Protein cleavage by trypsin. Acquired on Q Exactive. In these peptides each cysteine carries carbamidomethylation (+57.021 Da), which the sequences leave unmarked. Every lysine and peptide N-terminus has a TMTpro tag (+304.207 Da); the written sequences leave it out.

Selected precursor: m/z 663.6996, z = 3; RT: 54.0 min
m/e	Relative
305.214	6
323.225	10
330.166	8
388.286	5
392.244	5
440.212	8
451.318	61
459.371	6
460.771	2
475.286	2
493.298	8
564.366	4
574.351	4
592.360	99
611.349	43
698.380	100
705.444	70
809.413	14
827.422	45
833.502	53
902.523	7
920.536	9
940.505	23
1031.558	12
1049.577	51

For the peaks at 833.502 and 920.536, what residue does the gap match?
The two peaks differ by 87.034; this matches serine (S), residue mass 87.032.

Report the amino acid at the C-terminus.
K, that is, lysine.

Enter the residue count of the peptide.
The peptide has 12 residues.

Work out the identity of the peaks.
y1 +K at 451.318 | y2 +C at 611.349 | y3 +S at 698.380 | y4 +E at 827.422 | y5 +L at 940.505 | b1 +S at 392.244 | b3 +TV at 592.360 | b4 +L at 705.444 | b5 +Q at 833.502 | b6 +S at 920.536 | b7 +E at 1049.577 | y4-H2O at 809.413 | b2-H2O at 475.286 | b3-H2O at 574.351 | b6-H2O at 902.523 | b7-H2O at 1031.558 | a3 at 564.366 | SEL internal at 330.166 | tag ion at 305.214

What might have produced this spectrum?
STVLQSELESCK [0.99]

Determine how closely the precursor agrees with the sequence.
Theory gives m/z 663.6988; the error is then +1.2 ppm.